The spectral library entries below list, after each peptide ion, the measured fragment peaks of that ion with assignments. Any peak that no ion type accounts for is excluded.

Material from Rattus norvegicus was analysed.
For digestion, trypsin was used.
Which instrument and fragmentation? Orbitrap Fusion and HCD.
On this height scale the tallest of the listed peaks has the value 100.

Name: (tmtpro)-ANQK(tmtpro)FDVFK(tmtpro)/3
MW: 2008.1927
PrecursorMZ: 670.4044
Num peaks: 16
120.081 49 F immonium
305.214 82 cleaved tag
348.256 24 a1
376.251 55 b1
451.319 100 y1
490.294 42 b2
525.833 18 b4++
598.388 74 y2
618.353 31 b3
656.879 54 b6++
695.407 11 K(tmtpro)FD internal
697.456 63 y3
706.416 12 b7++
812.487 18 y4
959.551 26 y5
1312.760 10 b6
Match confidence: 0.99

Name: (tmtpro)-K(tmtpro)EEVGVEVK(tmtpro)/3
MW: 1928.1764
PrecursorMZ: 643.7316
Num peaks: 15
305.214 51 cleaved tag
433.783 11 b2++
451.319 100 y1
498.304 48 b3++
547.839 14 b4++
550.388 46 y2
576.346 32 b5++
625.884 13 b6++
679.430 34 y3
690.405 24 b7++
737.516 10 b1
778.493 9 y4
835.513 37 y5
934.581 12 y6
1063.630 9 y7
Match confidence: 0.99

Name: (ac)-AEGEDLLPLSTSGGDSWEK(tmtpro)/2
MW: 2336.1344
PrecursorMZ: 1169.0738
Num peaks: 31
243.097 29 b2
280.166 2 PLS-H2O internal
284.087 3 GED-H2O internal
298.103 26 EGE-H2O internal
298.176 4 PLS internal
300.119 27 b3
302.098 22 GED internal
305.214 3 cleaved tag
316.114 9 EGE internal
317.108 2 SGGD internal
358.161 1 EDL internal
401.166 1 a4
411.151 2 b4-H2O
415.182 3 GEDL internal
429.161 22 b4
431.141 100 EGED internal
451.320 24 y1
526.178 7 b5-H2O
544.188 33 b5
562.352 3 y2-H2O
580.362 11 y2
639.262 2 b6-H2O
657.273 3 b6
766.442 5 y3
853.474 9 y4
968.500 2 y5
1025.522 2 y6
1082.541 3 y7
1270.619 1 y9
1357.657 2 y10
1358.656 2 y10 isotope
Match confidence: 0.99

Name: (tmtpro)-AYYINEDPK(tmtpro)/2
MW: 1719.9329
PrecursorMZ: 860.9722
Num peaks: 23
136.076 3 Y immonium
305.214 19 cleaved tag
348.256 15 a1
359.119 1 NED internal
376.251 42 b1
451.319 17 y1
511.320 9 a2
530.362 2 y2-H2O
539.314 32 b2
548.372 100 y2
663.398 3 y3
674.383 12 a3
702.377 29 b3
774.429 2 y4-H2O
787.466 4 a4
792.443 1 y4
815.462 9 b4
906.486 2 y5
929.503 6 b5
1019.567 2 y6
1058.544 3 b6
1156.546 1 b7-NH3
1173.574 12 b7
Match confidence: 0.99

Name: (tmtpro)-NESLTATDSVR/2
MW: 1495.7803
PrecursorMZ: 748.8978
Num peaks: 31
158.092 8 y1-NH3
159.113 9 SV-CO internal
173.092 2 TA internal
175.119 39 y1
187.108 5 SV internal
257.161 2 y2-NH3
274.187 7 y2
305.214 8 cleaved tag
343.209 4 y3-H2O
344.193 3 y3-NH3
361.219 100 y3
391.262 3 a1
419.257 11 b1
459.219 4 y4-NH3
476.246 4 y4
520.305 4 a2
548.300 10 b2
577.293 2 y5
617.321 4 b3-H2O
635.333 12 b3
648.330 6 y6
730.405 2 b4-H2O
740.390 3 parent-NH3++
831.452 3 b5-H2O
849.464 6 b5
862.462 4 y8
902.489 3 b6-H2O
920.499 3 b6
949.496 18 y9
1078.536 6 y10
1136.578 5 b8
Match confidence: 0.99

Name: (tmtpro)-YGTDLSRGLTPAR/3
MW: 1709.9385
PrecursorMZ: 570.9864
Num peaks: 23
136.076 15 Y immonium
158.092 16 y1-NH3
169.097 8 PA internal
175.119 66 y1
229.129 5 y2-NH3
305.214 14 cleaved tag
326.182 20 y3-NH3
343.209 17 y3
357.224 5 LSR internal
440.283 5 a1
444.256 13 y4
468.277 15 b1
476.789 8 y9-H2O++
485.793 100 y9++
525.300 7 b2
557.340 6 y5
614.362 35 y6
684.877 6 b10++
741.373 38 b4
753.437 8 y7-NH3
840.469 13 y8-NH3
953.553 6 y9-NH3
1226.648 6 y12-NH3
Match confidence: 0.99